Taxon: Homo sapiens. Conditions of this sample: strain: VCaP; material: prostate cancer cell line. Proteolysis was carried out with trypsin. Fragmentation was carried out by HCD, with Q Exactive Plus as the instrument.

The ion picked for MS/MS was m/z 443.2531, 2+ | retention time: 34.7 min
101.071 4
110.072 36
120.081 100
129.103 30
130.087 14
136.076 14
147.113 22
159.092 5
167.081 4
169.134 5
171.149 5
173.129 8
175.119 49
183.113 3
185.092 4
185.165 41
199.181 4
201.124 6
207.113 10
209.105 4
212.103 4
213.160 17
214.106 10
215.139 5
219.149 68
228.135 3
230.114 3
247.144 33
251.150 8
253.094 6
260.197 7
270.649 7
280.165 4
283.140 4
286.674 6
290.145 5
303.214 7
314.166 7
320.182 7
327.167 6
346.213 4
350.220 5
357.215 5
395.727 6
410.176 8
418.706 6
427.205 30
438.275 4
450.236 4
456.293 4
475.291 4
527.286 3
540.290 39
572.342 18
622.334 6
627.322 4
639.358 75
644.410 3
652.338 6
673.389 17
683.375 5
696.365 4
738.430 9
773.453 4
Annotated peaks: y1 = 175.119; y2 = 290.145; y3 = 427.205; y4 = 540.290; y4++ = 270.649; y5 = 639.358; y5++ = 320.182; y6 = 738.430; b2 = 247.144; b3 = 346.213; y3-NH3 = 410.176; y5-NH3 = 622.334; a2 = 219.149; internal VI-CO = 185.165; internal VI = 213.160; internal IH = 251.150; internal HD = 253.094; internal VIH = 350.220; Imm-H = 110.072; Imm-F = 120.081
ID: FVVIHDR
Posterior probability: 99%
Modified residues: none; Elemental formula: C41H64N12O10; Precursor error: +5.4 ppm; Protein: DNA methyltransferase 1-associated protein 1 (DMAP1, Q9NPF5); Species: Homo sapiens; Residues the ladder does not order: none